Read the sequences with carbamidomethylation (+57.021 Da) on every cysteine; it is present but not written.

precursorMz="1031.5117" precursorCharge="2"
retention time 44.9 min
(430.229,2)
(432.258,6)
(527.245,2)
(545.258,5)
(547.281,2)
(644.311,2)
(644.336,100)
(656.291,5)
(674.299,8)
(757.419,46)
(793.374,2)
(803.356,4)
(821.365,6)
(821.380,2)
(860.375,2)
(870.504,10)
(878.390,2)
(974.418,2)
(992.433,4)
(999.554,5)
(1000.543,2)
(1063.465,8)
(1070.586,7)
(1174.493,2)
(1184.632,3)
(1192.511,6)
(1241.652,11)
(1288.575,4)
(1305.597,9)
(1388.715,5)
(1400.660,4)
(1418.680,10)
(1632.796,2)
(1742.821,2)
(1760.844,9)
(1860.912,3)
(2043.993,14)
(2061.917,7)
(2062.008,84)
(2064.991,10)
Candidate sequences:
#1 TTVQDEFGNAEILPDGTVR 99%
PTMs: none
Monoisotopic mass: 2061.0015 Da
Neutral mass: 2061.009 Da
Marked peaks: 644.336 is y6; 2062.008 is precursor; 757.419 is y7; 1241.652 is y12; 870.504 is y8; 1418.680 is b13; 1760.844 is y16; 1305.597 is b12; 674.299 is b6; 1063.465 is b10; 1070.586 is y10; 432.258 is y4; 821.365 is b7; 1192.511 is b11; 999.554 is y9; 656.291 is b6-H2O; 1388.715 is y13; 545.258 is b5; 1400.660 is b13-H2O; 992.433 is b9; 803.356 is b7-H2O; 1288.575 is b12-NH3; 1184.632 is y11; 430.229 is b4; 1174.493 is b11-H2O; 878.390 is b8; 1632.796 is y15; 974.418 is b9-H2O; 527.245 is b5-H2O; 860.375 is b8-H2O; 547.281 is y5; 793.374 is a7; 1742.821 is y16-H2O

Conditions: The analysed material came from Chryseobacterium nematophagum. Recorded for this sample: material: culture supernatant (secreted proteins); genotype: wild type; time: overnight culture; extract: TCA precipitation. Protein digestion was performed with trypsin. Analysis was carried out on timsTOF HT.